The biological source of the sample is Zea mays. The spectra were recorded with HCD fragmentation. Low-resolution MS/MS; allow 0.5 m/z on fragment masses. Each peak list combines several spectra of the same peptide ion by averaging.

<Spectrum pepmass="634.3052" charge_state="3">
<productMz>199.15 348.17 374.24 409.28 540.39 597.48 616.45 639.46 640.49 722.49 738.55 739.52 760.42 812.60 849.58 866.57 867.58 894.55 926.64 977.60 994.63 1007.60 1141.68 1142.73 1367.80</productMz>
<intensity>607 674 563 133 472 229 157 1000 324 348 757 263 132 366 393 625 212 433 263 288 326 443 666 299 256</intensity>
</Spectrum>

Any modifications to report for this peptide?
No reportable modification.

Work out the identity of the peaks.
540.39 [y5], 639.46 [y6 +V], 738.55 [y7 +V], 866.57 [y8 +Q], 994.63 [y9 +Q], 1141.68 [y10 +F], 1367.80 [y12 +PE], 348.17 [b3 +SME], 760.42 [b6 +WPE], 977.60 [y9-NH3], 640.49 [y6 isotope], 739.52 [y7 isotope], 867.58 [y8 isotope], 1142.73 [y10 isotope]

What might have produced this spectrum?
SMEWPEFQQVVQAGHK (secure)